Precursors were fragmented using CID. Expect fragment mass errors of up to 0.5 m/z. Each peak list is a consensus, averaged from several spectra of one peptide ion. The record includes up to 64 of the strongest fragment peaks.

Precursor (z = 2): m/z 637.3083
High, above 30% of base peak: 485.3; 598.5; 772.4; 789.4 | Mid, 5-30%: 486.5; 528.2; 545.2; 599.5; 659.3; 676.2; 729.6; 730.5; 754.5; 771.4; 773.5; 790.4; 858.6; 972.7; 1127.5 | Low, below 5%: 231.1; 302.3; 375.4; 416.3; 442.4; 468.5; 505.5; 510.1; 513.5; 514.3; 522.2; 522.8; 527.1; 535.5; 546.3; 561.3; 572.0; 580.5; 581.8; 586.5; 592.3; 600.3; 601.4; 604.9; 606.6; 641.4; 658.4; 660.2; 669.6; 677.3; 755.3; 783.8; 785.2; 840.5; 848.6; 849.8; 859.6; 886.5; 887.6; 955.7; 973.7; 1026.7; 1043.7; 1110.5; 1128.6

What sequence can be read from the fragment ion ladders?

The uncharged mass of the precursor at m/z 637.3083 (2+) is 1272.602 Da.

y-ion series, C-terminus onward, starting at 19.018 (water plus a proton):
y? 485.3: +466.3 = an unread stretch
y? 598.5: +113.2 = L/I
y? 729.6: +131.1 = M
y? 858.6: +129.0 = E
y? 972.7: +114.1 = N
y? 1043.7: +71.0 = A
From the end of the y ladder to the whole peptide (MH+): 229.9 = possibly D + D, or E + T, or M + V

b series (read from the N-terminus; start 1.007, a proton):
b? 302.3: +301.3 = possibly D + W
b? 416.3: +114.0 = N
b? 545.2: +128.9 = E
b? 676.2: +131.0 = M
b? 789.4: +113.2 = L/I
b? 886.5: +97.1 = P
b? 1127.5: +241.0 = possibly K/Q + L/I
MH+ minus water minus the last b ion: 128.1 = K/Q

Combined: {229.9}ANEMLP{241.0}(K/Q). These steps give only the mass of each gap. Leu and Ile weigh the same, so both are written L.

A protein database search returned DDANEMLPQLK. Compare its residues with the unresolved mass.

DD weighs 230.054, for the gap of 229.9.
QL weighs 241.143, for the gap of 241.0.
Total: 1272.602 Da calculated, 1272.602 Da from the precursor.

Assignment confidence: 0.99
Peak annotations: 485.3 y4 | 789.4 b7 | 772.4 b7-NH3 | 598.5 y5 | 729.6 y6 | 545.2 b5 | 676.2 b6 | 858.6 y7 | 790.4 b7 iso1 | 773.5 b7-NH3 iso1 | 730.5 y6 iso1 | 659.3 b6-NH3 | 599.5 y5 iso1 | 771.4 b7-H2O | 1127.5 b10 | 972.7 y8 | 528.2 b5-NH3 | 859.6 y7 iso1 | 840.5 y7-H2O | 1128.6 b10 iso1 | 973.7 y8 iso1 | 546.3 b5 iso1 | 1043.7 y9 | 677.3 b6 iso1 | 660.2 b6-NH3 iso1 | 416.3 b4 | 1026.7 y9-NH3 | 886.5 b8 | 302.3 b3 | 658.4 b6-H2O | 468.5 y4-NH3